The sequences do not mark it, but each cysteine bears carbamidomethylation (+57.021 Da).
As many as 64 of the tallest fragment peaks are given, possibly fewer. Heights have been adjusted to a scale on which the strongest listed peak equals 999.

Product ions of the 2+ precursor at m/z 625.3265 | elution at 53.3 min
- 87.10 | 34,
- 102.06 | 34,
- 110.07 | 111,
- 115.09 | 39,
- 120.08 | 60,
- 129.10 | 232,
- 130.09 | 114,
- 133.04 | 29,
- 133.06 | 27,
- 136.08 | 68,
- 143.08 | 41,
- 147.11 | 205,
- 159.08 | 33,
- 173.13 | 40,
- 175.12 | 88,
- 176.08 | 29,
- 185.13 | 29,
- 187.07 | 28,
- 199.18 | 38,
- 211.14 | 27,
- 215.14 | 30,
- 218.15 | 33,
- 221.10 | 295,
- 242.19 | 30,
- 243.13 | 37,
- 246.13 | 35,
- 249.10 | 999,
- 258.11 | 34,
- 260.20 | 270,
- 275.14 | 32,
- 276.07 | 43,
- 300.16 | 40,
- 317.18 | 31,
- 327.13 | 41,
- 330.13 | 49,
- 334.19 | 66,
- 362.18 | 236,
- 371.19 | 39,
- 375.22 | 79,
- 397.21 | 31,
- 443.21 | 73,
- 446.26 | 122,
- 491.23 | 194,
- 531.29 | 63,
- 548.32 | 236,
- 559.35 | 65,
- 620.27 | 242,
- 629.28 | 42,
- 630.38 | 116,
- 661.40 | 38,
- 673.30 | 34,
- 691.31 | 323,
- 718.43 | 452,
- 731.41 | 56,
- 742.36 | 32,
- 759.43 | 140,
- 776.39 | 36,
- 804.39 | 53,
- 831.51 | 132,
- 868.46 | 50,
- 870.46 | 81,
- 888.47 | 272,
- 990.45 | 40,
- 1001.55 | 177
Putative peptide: (pyro)-QHIEEAIADLK
Confidence: confident
Modified residues: cyclisation to pyroglutamate on the N-terminus | Mass error: +2.7 ppm | Matched intensity: 72% | Bonds covered: 9 of 10 | Protein: Chaperone protein DnaK (dnaK, A0A0B7GVT9) | Residues: 557-567 | Order not fixed by the main ion series: Q1-H2
What each peak is: immonium E (102.06), immonium H (110.07), y1-H2O (129.10), y1-NH3 (130.09), y1 (147.11), internal-AD-CO (159.08), internal-AI (185.13), internal-AD (187.07), internal-IE-CO (215.14), a2 (221.10), y2-H2O (242.19), internal-IE (243.13), b2 (249.10), y2 (260.20), internal-IAD (300.16), internal-EEA (330.13), a3 (334.19), b3 (362.18), internal-AIAD (371.19), y3 (375.22), internal-IEEA (443.21), y4 (446.26), b4 (491.23), y5 (559.35), b5 (620.27), y6 (630.38), b6-H2O (673.30), b6 (691.31), y7 (759.43), a7 (776.39), b7 (804.39), y8-H2O (870.46), y8 (888.47), b9 (990.45), y9 (1001.55)

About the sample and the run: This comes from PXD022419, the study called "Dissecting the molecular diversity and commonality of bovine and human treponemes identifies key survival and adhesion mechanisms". The sample: organism: Treponema phagedenis; material: cell pellet. Proteins were digested with trypsin. Analysis was carried out on Q Exactive.